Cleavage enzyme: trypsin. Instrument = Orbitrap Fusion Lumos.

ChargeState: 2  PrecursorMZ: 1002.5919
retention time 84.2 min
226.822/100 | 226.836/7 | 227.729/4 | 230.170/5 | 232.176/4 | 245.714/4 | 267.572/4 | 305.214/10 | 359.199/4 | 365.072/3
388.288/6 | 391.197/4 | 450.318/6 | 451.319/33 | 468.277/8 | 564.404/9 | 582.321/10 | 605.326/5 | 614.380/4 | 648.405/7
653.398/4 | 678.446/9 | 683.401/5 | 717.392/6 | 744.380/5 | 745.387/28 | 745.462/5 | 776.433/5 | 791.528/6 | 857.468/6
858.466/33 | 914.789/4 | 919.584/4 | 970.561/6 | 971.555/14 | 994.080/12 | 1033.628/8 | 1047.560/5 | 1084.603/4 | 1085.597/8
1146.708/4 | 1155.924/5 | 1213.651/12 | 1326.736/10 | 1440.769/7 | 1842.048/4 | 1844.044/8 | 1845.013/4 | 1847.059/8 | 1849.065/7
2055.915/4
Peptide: [TMTpro]-YNYLINQLNIK[TMTpro]
P(correct): 0.99
Modified residues: a TMTpro tag on the N-terminus and a TMTpro tag on K11; Formula: C81[13C]14H152N18[15N]4O24; Monoisotopic mass: 2003.1701 Da; Error: -0.4 ppm; Matched intensity: 48%; Cleavages seen: 10 of 10; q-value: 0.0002; Observed mass: 2003.169 Da
Peaks accounted for:
226.822/100 [?] | 226.836/7 [?] | 227.729/4 [?] | 230.170/5 [?] | 232.176/4 [?] | 245.714/4 [?] | 267.572/4 [?] | 305.214/10 [cleaved tag] | 359.199/4 [?] | 365.072/3 [?]
388.288/6 [?] | 391.197/4 [int. NYL] | 450.318/6 [?] | 451.319/33 [y1+] | 468.277/8 [b1+] | 564.404/9 [y2+] | 582.321/10 [b2+] | 605.326/5 [?] | 614.380/4 [?] | 648.405/7 [?]
653.398/4 [?] | 678.446/9 [y3+] | 683.401/5 [?] | 717.392/6 [a3+] | 744.380/5 [?] | 745.387/28 [b3+] | 745.462/5 [?] | 776.433/5 [?] | 791.528/6 [y4+] | 857.468/6 [?]
858.466/33 [b4+] | 914.789/4 [?] | 919.584/4 [y5+] | 970.561/6 [?] | 971.555/14 [b5+] | 994.080/12 [precursor-NH3++] | 1033.628/8 [y6+] | 1047.560/5 [?] | 1084.603/4 [?] | 1085.597/8 [b6+]
1146.708/4 [y7+] | 1155.924/5 [?] | 1213.651/12 [b7+] | 1326.736/10 [b8+] | 1440.769/7 [b9+] | 1842.048/4 [?] | 1844.044/8 [?] | 1845.013/4 [?] | 1847.059/8 [?] | 1849.065/7 [?]
2055.915/4 [?]